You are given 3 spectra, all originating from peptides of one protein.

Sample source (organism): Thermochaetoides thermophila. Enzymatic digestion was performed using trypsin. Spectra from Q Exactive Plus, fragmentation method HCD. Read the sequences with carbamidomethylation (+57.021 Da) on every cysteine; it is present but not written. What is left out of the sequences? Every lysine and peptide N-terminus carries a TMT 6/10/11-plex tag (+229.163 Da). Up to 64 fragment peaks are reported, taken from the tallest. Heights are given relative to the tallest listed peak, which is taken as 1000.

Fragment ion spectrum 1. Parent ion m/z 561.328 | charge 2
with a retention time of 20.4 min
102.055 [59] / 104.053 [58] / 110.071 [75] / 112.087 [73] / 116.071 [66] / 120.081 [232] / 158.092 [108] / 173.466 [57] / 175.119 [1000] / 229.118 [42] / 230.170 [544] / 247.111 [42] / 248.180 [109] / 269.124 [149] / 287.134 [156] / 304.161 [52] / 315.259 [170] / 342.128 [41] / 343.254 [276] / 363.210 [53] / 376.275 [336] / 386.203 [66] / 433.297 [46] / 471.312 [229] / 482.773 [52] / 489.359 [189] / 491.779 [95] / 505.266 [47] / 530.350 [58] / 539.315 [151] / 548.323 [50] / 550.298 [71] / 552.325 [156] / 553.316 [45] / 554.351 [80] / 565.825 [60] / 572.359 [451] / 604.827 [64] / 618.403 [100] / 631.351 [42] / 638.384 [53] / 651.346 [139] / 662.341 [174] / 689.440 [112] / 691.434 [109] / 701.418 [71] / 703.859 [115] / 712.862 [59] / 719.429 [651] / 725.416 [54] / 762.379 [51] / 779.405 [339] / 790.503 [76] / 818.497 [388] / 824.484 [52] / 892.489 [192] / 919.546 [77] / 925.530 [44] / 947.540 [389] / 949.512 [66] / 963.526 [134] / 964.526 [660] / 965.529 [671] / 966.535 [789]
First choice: LQTFVER 0.99
Interpreted peaks: 175.119 is y1+, 304.161 is y2+, 550.298 is y4+, 651.346 is y5+, 779.405 is y6+, 343.254 is b1+, 471.312 is b2+, 572.359 is b3+, 719.429 is b4+, 818.497 is b5+, 947.540 is b6+, 158.092 is y1-NH3+, 287.134 is y2-NH3+, 386.203 is y3-NH3+, 762.379 is y6-NH3+, 554.351 is b3-H2O+, 701.418 is b4-H2O+, 315.259 is a1+, 691.434 is a4+, 790.503 is a5+, 919.546 is a6+, 552.325 is p-H2O++, 229.118 is int(VE), 102.055 is imm. E, 112.087 is imm. R-NH3, 120.081 is imm. F, 230.170 is intact tag

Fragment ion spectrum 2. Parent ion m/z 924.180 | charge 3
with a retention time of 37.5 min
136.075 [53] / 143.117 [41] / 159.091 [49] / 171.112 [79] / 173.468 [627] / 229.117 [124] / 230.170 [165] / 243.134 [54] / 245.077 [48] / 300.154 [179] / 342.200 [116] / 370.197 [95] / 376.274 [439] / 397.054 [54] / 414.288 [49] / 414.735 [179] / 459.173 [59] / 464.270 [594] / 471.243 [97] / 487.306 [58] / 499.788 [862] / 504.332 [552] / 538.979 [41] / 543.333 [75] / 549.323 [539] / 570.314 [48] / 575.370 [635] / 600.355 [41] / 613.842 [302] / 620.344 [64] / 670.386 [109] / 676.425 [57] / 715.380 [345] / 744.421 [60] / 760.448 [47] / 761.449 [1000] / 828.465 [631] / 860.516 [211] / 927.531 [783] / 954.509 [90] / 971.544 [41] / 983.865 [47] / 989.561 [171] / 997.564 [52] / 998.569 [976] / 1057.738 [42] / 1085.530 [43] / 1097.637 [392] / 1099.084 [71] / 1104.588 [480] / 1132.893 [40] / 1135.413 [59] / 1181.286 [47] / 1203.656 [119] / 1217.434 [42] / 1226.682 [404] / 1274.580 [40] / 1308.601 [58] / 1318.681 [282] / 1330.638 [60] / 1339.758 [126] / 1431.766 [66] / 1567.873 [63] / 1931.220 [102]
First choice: ALEGDLVAVELLDVDEVWAQK 0.99
Interpreted peaks: 376.274 is y1+, 504.332 is y2+, 575.370 is y3+, 761.449 is y4+, 860.516 is y5+, 989.561 is y6+, 1104.588 is y7+, 1203.656 is y8+, 1318.681 is y9+, 1431.766 is y10+, 414.288 is b2+, 543.333 is b3+, 600.355 is b4+, 715.380 is b5+, 828.465 is b6+, 927.531 is b7+, 998.569 is b8+, 1097.637 is b9+, 1226.682 is b10+, 1339.758 is b11+, 1567.873 is b13+, 487.306 is y2-NH3+, 744.421 is y4-NH3+, 971.544 is y6-H2O+, 143.117 is int(VA-CO), 171.112 is int(VA), 229.117 is int(DL), 243.134 is int(LE), 245.077 is int(DE), 300.154 is int(LEG), 342.200 is int(VEL), 459.173 is int(DVDE), 471.243 is int(ELLD), 159.091 is imm. W, 230.170 is intact tag

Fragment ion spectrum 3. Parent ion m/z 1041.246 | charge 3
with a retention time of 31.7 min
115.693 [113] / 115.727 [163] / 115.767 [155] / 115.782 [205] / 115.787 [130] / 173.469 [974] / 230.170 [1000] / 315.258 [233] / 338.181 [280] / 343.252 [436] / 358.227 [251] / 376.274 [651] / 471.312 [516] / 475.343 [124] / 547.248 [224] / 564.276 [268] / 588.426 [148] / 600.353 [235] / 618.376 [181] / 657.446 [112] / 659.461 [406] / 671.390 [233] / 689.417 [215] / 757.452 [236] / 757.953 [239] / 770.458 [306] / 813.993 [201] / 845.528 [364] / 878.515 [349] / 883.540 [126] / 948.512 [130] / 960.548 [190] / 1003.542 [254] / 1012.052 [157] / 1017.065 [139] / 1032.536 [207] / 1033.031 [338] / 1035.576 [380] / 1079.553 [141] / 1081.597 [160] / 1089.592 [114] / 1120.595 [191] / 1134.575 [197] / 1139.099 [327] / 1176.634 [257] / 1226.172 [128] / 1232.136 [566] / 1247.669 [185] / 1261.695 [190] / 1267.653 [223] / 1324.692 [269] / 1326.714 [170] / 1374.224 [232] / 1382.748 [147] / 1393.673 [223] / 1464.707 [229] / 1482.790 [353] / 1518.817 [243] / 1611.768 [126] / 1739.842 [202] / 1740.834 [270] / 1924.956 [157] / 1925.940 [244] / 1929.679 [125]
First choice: QLEAVLSEGKIEYNEDADALVK 0.99
Interpreted peaks: 376.274 is y1+, 475.343 is y2+, 588.426 is y3+, 659.461 is y4+, 845.528 is y6+, 960.548 is y7+, 1089.592 is y8+, 1012.052 is y14++, 1176.634 is y17++, 1226.172 is y18++, 1261.695 is y19++, 1382.748 is y21++, 358.227 is b1+, 471.312 is b2+, 600.353 is b3+, 671.390 is b4+, 770.458 is b5+, 883.540 is b6+, 757.452 is b10++, 813.993 is b11++, 878.515 is b12++, 1017.065 is b14++, 1081.597 is b15++, 1139.099 is b16++, 1232.136 is b18++, 1267.653 is b19++, 1003.542 is y14-NH3++, 1374.224 is y21-NH3++, 1035.576 is p-NH3+++, 230.170 is intact tag, 757.953 is b10++ isotope
Likely co-fragmented peptide: IQFAGQEMLTGLPEYR/2 at m/z 1041.54, with 338.181 is y2+, 564.276 is y4+, 618.376 is b3+, 689.417 is b4+, 948.512 is y8+, 1079.553 is y9+, 1134.575 is b8+, 1247.669 is b9+, 1393.673 is y12+, 1464.707 is y13+, 1518.817 is b12+, 1611.768 is y14+, 1739.842 is y15+

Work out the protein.
RNB domain-containing protein (CTHT_0027950, G0S7F4, Chaetomium thermophilum).

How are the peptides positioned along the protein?
ALEGDLVAVELLDVDEVWAQK (468-488), LQTFVER (966-972), QLEAVLSEGKIEYNEDADALVK (1056-1077).

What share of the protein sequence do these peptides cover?
Residue count: 50 covered of 1348 total (4%).